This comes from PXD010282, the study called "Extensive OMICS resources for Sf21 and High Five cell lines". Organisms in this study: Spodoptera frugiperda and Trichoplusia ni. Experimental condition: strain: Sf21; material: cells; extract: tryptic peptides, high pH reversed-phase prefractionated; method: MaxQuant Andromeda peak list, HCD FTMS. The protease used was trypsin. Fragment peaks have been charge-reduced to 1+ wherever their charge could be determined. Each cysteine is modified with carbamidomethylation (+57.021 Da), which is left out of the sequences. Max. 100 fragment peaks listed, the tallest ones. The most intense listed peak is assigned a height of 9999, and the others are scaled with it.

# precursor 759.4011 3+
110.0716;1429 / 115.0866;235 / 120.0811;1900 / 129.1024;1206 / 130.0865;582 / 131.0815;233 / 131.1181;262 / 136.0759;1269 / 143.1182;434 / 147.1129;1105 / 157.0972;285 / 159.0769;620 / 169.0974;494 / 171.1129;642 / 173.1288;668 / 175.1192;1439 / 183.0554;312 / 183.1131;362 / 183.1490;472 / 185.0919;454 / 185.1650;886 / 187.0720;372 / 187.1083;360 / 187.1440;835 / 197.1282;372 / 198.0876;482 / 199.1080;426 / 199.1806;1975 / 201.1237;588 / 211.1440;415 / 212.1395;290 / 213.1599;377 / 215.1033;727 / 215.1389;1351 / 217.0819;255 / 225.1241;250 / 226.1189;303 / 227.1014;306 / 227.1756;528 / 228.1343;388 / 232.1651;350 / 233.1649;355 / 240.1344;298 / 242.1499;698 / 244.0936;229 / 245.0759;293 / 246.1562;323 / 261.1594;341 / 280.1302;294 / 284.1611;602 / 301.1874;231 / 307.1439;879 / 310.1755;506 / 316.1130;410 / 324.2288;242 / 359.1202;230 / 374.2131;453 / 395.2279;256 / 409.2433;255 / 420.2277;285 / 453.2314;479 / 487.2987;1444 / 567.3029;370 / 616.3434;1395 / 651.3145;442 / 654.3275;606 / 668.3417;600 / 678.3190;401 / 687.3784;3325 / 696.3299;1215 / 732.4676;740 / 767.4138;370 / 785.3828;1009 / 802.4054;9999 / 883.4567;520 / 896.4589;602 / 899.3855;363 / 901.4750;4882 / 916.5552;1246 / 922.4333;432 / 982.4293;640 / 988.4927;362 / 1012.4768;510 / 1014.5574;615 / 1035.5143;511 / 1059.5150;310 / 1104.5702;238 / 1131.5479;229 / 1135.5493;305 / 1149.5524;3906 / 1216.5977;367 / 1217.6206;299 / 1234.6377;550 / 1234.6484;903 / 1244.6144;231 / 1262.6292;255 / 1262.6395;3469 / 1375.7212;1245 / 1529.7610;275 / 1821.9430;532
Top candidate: ASGLETHPELGGLLVN[Deamidated]AELQAR, very strong
Chemical formula: C98H162N28O34
Calculated mass: 2275.1808 Da
Error: +0.3 ppm
Share of listed intensity explained: 61%
Bonds covered: 14 of 21
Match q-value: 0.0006
Residues the ladder does not order: A1-S2, G3-H7, P8-E9
Fragment ions:
  110.0716 imm H
  131.0815 a2
  143.1182 int. GL-CO
  159.0769 b2
  171.1129 int. GL
  175.1192 y1
  185.1650 int. LV-CO
  187.0720 int. N[Deamidated]A
  187.1083 int. VN[Deamidated]-CO
  198.0876 b3-H2O
  199.1080 int. PE-CO
  199.1806 int. LL-CO
  213.1599 int. LV
  215.1033 int. VN[Deamidated]
  227.1014 int. PE
  227.1756 int. LL
  228.1343 int. LGG
  242.1499 int. LQ
  246.1562 y2
  316.1130 int. N[Deamidated]AE
  374.2131 y3
  487.2987 y4
  616.3434 y5
  678.3190 b7-H2O
  687.3784 y6
  696.3299 b7
  785.3828 y7-NH3
  802.4054 y7
  883.4567 y8-H2O
  901.4750 y8
  922.4333 b9
  1014.5574 y9
  1035.5143 b10
  1131.5479 b12-H2O
  1149.5524 b12
  1234.6377 a13
  1262.6395 b13
  1375.7212 b14